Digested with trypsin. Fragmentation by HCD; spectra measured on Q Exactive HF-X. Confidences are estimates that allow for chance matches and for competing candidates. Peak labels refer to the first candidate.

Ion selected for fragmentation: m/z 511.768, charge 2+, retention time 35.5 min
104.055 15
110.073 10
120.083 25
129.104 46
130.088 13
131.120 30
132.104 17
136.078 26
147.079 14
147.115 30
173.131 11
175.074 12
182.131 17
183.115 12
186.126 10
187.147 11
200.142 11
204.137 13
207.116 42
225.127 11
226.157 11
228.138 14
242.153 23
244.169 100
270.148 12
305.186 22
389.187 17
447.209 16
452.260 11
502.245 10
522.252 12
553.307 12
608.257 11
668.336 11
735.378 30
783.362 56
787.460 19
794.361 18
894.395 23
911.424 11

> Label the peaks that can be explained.
147.115 [y1+ +K], 244.169 [y2+ +P], 735.378 [y6+], 175.074 [b2+ +SS], 129.104 [y1-H2O+], 130.088 [y1-NH3+], 226.157 [y2-H2O+], 270.148 [b3-H2O+], 147.079 [a2+], 136.078 [imm Y]

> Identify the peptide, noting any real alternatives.
SSINVYDPK (0.99)

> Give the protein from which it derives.
DNA double-strand break repair rad50 ATPase (C122C_0295, A0ABM9V182, Leuconostoc gasicomitatum), residues 55 to 63 (other genes whose proteins hold it: 1).